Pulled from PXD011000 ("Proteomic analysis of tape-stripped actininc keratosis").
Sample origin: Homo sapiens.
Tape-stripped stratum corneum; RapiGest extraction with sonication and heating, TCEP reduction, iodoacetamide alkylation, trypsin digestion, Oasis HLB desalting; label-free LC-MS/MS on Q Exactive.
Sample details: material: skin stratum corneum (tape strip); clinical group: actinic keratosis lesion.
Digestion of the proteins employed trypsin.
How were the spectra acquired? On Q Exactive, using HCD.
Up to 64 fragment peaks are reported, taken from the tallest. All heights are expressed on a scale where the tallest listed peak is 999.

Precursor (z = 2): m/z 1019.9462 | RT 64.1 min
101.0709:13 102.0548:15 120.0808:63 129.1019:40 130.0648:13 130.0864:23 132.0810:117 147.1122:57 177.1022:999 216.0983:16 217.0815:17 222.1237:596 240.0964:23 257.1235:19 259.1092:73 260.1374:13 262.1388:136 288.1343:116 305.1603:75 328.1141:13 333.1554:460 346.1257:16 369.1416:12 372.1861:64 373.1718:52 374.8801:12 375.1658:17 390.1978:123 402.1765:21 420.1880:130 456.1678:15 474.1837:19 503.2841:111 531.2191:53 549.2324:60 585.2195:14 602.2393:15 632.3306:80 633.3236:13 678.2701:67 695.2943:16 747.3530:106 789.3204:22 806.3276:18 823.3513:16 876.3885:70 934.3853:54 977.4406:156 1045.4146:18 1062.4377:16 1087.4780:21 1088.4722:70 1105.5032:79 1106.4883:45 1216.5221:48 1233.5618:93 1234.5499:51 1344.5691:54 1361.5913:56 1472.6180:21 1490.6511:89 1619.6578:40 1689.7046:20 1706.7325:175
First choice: [+57.0215]-FQSEEQQQTEDELQDK
Confidence: leaning
Ions assigned:
101.0709 13 imm Q
102.0548 15 imm E
120.0808 63 imm F
129.1019 40 y1-H2O
130.0648 13 n/a
130.0864 23 y1-NH3
132.0810 117 n/a
147.1122 57 y1
177.1022 999 a1
216.0983 16 internal QS
217.0815 17 internal SE
222.1237 596 n/a
240.0964 23 n/a
257.1235 19 internal QQ
259.1092 73 n/a
260.1374 13 n/a
262.1388 136 y2
288.1343 116 n/a
305.1603 75 a2
328.1141 13 internal SEE-H2O
333.1554 460 b2
346.1257 16 internal SEE
369.1416 12 n/a
372.1861 64 y3-H2O
373.1718 52 y3-NH3
374.8801 12 n/a
375.1658 17 n/a
390.1978 123 y3
402.1765 21 b3-H2O
420.1880 130 b3
456.1678 15 n/a
474.1837 19 internal QSEE
503.2841 111 y4
531.2191 53 b4-H2O
549.2324 60 b4
585.2195 14 n/a
602.2393 15 n/a
632.3306 80 y5
633.3236 13 n/a
678.2701 67 b5
695.2943 16 n/a
747.3530 106 y6
789.3204 22 b6-NH3
806.3276 18 b6
823.3513 16 n/a
876.3885 70 y7
934.3853 54 b7
977.4406 156 y8
1045.4146 18 b8-NH3
1062.4377 16 b8
1087.4780 21 y9-H2O
1088.4722 70 y9-NH3
1105.5032 79 y9
1106.4883 45 n/a
1216.5221 48 y10-NH3
1233.5618 93 y10
1234.5499 51 n/a
1344.5691 54 y11-NH3
1361.5913 56 y11
1472.6180 21 n/a
1490.6511 89 y12
1619.6578 40 n/a
1689.7046 20 y14-NH3
1706.7325 175 y14